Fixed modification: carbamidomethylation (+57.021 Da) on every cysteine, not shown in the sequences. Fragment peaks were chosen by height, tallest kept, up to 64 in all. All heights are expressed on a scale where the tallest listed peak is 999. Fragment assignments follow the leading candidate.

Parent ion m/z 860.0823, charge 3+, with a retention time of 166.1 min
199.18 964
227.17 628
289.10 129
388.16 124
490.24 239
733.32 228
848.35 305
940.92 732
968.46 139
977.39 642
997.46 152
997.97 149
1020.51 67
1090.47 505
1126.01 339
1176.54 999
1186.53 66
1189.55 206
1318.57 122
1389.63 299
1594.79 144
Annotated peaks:
ion	m/z
a2	199.18
b2	227.17
y3	490.24
y5	733.32
y6	848.35
y15++	940.92
y7	977.39
y16++	997.46
y8	1090.47
y19++	1126.01
y20++	1176.54
y9	1189.55
y10	1318.57
y11	1389.63
Rank 1: LLTADALPEHQAEVIEDQDWER
Confidence in the match: 0.80
Alternatives: LLTGAELPEHQAEVIEDQDWER - 0.10
More than one peptide fits the precursor and some of the fragments.
Observed mass: 2577.225 Da

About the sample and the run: Sample organism: Pseudomonas putida KT2440. The sample: strain: PaW85 (KT2440 isogenic); material: whole cells; genotype: wild type; medium: M9 glucose + casamino acids; time: mid-log phase. Cleavage enzyme: trypsin. MS/MS acquired on LTQ Orbitrap XL.